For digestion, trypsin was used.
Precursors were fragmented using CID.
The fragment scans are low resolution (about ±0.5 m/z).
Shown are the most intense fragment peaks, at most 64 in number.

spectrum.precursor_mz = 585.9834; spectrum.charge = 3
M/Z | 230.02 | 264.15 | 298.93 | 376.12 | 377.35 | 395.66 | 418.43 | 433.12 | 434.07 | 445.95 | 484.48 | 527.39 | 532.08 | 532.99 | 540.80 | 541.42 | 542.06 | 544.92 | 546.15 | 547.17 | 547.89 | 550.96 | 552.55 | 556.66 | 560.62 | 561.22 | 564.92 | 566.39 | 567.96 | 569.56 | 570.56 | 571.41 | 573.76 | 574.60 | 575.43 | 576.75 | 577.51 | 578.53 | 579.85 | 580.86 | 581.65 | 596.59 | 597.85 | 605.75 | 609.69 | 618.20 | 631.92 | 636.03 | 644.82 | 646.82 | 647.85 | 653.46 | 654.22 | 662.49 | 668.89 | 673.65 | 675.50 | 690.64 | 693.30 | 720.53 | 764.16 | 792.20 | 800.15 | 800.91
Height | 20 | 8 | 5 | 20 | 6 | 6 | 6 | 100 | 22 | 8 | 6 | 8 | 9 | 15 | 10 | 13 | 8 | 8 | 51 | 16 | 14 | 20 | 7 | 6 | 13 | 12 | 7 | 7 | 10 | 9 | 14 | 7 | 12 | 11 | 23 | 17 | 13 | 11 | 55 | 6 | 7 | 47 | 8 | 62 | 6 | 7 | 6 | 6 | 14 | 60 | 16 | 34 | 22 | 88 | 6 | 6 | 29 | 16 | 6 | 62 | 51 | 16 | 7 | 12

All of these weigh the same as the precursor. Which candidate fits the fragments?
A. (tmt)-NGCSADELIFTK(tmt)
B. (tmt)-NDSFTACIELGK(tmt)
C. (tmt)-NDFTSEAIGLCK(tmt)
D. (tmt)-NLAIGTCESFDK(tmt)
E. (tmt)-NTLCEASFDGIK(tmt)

Option B.

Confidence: very likely
Peak annotations:
y(1): 376.12
y(2) or b(6)(2+): 433.12
y(8)(2+) or b(8)-H2O(2+): 532.08
b(8)(2+): 541.42
b(3) or y(3): 546.15
p-H2O(3+): 579.85
b(9)-H2O(2+) or y(9)-H2O(2+): 596.59
y(9)(2+) or b(9)(2+): 605.75
b(10)-H2O(2+): 653.46
b(10)(2+): 662.49
b(11)(2+): 690.64
b(4): 693.30